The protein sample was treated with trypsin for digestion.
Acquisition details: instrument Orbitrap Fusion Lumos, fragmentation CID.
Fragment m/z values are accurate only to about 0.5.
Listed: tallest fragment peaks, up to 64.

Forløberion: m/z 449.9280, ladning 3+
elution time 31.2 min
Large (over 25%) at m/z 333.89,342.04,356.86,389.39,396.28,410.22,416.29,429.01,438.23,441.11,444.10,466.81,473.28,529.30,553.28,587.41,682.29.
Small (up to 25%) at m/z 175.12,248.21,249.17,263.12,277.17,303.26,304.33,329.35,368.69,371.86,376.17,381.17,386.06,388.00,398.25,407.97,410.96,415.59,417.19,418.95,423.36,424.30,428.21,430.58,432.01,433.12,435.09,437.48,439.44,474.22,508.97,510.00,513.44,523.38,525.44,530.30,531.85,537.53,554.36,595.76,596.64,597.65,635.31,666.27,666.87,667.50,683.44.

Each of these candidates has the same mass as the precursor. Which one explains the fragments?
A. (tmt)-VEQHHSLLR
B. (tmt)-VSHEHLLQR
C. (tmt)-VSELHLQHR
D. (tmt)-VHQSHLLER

B fits best.

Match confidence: firm, 99%
Explained peaks: 175.12 y1+, 277.17 b3++, 303.26 y2+, 329.35 b1+, 333.89 y5++, 342.04 b4++, 410.22 b5++, 416.29 y3+ or b2+, 444.10 parent-H2O+++, 466.81 y7++ or b6++, 523.38 b7++, 529.30 y4+, 530.30 y4+ isotope, 553.28 b3+, 554.36 b3+ isotope, 587.41 b8++, 666.27 y5+, 682.29 b4+, 683.44 b4+ isotope